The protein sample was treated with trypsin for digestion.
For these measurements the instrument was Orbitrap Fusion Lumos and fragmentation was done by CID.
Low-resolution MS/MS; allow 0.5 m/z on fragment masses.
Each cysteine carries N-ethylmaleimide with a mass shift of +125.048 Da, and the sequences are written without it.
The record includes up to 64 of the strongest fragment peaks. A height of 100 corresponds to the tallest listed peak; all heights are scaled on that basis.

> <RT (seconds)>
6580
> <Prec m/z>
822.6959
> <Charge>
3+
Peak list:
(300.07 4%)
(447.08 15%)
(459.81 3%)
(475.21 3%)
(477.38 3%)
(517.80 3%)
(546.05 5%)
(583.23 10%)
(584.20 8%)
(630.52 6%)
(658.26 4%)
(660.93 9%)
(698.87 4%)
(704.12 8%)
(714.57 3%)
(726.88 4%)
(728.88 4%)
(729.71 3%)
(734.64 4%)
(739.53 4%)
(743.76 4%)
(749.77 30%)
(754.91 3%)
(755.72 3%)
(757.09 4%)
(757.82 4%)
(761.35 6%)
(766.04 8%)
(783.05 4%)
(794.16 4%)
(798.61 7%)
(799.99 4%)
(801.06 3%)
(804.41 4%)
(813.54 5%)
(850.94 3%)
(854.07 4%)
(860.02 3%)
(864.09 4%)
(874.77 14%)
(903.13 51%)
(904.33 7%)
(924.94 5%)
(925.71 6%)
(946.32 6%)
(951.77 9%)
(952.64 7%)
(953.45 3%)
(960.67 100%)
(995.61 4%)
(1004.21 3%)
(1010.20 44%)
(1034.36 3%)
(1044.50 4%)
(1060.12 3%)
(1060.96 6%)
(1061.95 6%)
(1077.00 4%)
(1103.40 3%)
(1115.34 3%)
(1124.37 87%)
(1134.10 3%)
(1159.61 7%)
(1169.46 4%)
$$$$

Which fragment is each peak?
874.77 y15^2, 903.13 y16^2 +G, 960.67 y17^2 +D, 1010.20 y18^2 +V, 1124.37 y19^2 +C, 447.08 b3 +FAC, 995.61 b17^2, 951.77 y17-H2O^2

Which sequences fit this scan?
FACVDGPEFDGHLVDFDQAMK - firm, 99%

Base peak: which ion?
The signal at m/z 960.67 corresponds to y17^2, namely the last 17 residues (DGPEFDGHLVDFDQAMK), charge 2+.